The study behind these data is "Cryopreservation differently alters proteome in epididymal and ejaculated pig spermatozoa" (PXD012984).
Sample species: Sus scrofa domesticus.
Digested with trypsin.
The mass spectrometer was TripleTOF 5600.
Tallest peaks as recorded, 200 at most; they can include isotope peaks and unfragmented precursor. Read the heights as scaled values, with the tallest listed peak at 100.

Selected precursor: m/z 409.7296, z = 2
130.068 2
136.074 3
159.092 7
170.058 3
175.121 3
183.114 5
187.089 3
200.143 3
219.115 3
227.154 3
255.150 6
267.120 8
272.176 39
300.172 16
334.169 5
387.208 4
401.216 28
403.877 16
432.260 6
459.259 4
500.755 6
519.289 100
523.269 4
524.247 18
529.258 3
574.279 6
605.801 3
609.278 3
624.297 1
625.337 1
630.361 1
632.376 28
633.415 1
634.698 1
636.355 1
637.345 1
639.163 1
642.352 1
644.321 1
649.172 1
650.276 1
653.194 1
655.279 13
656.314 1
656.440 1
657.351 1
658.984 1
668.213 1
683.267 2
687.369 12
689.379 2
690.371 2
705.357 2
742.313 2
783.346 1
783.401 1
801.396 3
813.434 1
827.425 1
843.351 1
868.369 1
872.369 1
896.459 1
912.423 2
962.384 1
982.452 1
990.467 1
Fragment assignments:
- y1, 175.121
- y4, 432.260
- y5, 519.289
- y6, 632.376
- b2, 300.172
- b3, 387.208
- a2, 272.176
- p-NH3++, 401.216
- imm. W, 159.092
Best match: WISSVAR
Probability: 0.85
Also possible: -
Elemental formula: C37H59N11O10 | Calculated monoisotopic mass: 817.4446 Da | Mass error: +0.0 ppm | Precursor neutral mass: 817.445 Da | Order not fixed by the main ion series: S4-A6